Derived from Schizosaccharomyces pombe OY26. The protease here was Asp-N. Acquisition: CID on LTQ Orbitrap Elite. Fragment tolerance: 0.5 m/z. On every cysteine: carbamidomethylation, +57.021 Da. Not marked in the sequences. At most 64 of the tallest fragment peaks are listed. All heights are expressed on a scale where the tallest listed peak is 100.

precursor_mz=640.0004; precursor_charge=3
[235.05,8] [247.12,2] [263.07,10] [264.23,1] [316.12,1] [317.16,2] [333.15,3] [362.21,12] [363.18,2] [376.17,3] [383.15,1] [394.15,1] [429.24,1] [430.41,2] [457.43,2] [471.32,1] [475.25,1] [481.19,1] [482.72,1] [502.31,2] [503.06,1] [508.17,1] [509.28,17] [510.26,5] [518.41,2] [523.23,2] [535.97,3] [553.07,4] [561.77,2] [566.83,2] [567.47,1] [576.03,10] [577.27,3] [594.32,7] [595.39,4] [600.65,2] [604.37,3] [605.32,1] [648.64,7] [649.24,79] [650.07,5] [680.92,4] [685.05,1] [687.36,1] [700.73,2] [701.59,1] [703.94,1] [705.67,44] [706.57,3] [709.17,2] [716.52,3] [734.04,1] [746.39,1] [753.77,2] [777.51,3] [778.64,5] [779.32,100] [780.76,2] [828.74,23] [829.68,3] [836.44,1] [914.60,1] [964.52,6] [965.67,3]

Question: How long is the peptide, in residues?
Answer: The peptide has 16 residues.

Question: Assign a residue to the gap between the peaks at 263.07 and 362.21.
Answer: The interval measures 99.14 and matches valine (V), residue mass 99.07.

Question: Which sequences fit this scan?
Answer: DFVFIPERPAEVGKWQ - very high, 99%

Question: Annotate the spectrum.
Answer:
ion	m/z
a2	235.05
b2	263.07
y2	333.15
b3	362.21
b3 isotope	363.18
b4	509.28
b4 isotope	510.26
y9++	535.97
a5	594.32
y10++	600.65
b5-H2O	604.37
b5-H2O isotope	605.32
y11++	649.24
y12++	705.67
y13++	779.32
y14++	828.74

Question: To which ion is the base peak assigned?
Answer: m/z: 779.32 | Ion: y13++ | Description: the last 13 residues (FIPERPAEVGKWQ), charge 2+

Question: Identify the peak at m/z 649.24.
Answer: For m/z 649.24, the assignment is y11++: the last 11 residues (PERPAEVGKWQ), charge 2+.